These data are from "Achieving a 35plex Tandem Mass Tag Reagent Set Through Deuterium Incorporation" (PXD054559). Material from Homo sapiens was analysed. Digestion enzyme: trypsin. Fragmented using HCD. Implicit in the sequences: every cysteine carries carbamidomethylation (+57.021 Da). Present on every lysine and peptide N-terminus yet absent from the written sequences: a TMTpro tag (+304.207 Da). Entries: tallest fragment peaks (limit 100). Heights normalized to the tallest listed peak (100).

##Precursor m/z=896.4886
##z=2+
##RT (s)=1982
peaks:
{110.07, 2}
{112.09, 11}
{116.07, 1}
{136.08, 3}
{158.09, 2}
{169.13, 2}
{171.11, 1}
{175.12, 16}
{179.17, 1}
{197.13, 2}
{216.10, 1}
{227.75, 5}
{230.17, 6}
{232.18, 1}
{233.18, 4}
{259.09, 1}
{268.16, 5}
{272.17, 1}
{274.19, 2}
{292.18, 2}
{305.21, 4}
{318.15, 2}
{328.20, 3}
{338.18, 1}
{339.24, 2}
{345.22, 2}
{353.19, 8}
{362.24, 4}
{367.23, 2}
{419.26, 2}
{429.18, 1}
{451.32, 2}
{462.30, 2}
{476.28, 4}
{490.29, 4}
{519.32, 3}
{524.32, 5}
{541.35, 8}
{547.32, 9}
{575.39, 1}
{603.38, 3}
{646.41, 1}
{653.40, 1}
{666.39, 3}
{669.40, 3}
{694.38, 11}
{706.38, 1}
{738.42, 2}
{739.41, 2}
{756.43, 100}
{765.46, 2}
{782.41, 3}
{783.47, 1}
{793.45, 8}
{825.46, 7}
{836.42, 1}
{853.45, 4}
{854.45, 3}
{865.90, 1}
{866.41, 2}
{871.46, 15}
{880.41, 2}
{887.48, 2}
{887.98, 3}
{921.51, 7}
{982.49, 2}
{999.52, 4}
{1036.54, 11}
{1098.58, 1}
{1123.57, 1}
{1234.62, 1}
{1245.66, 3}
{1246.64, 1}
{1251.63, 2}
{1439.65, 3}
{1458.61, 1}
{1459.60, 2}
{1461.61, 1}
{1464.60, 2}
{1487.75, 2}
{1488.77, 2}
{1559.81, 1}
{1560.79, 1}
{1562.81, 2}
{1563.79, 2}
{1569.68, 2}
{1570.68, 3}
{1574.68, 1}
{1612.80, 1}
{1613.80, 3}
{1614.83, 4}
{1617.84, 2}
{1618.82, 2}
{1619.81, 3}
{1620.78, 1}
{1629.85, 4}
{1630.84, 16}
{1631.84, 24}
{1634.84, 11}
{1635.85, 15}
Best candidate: GGGAFVQN[Deamidated]SQPVAVR
Estimated probability: 99%
Mods: deamidation on N8
Chemical formula: C72[13C]7H127N21[15N]2O24
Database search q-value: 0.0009
Source protein: Kinesin-1 heavy chain (KIF5B, P33176)
Protein positions: 942-956
Neutral mass: 1790.963 Da
Order not shown by the fragments: P11-V12
What each peak is: {"y1": 175.12, "y2": 274.19, "y3": 345.22, "y5": 541.35, "y6": 669.40, "y7": 756.43, "y8": 871.46, "y9": 999.52, "y10": 1098.58, "y11": 1245.66, "b1": 362.24, "b2": 419.26, "b3": 476.28, "b4": 547.32, "b5": 694.38, "b6": 793.45, "b7": 921.51, "b8": 1036.54, "b9": 1123.57, "b10": 1251.63, "b14": 1617.84, "y1-NH3": 158.09, "y3-NH3": 328.20, "y5-NH3": 524.32, "y7-H2O": 738.42, "y7-NH3": 739.41, "y8-H2O": 853.45, "y8-NH3": 854.45, "y9-NH3": 982.49, "a4": 519.32, "a5": 666.39, "a6": 765.46, "precursor-H2O²⁺": 887.48, "precursor-NH3²⁺": 887.98, "internal PV-CO": 169.13, "internal VA": 171.11, "internal PV": 197.13, "internal SQ": 216.10, "internal PVA": 268.16, "internal PVAV": 367.23, "R-NH3 immonium": 112.09, "whole tag": 305.21}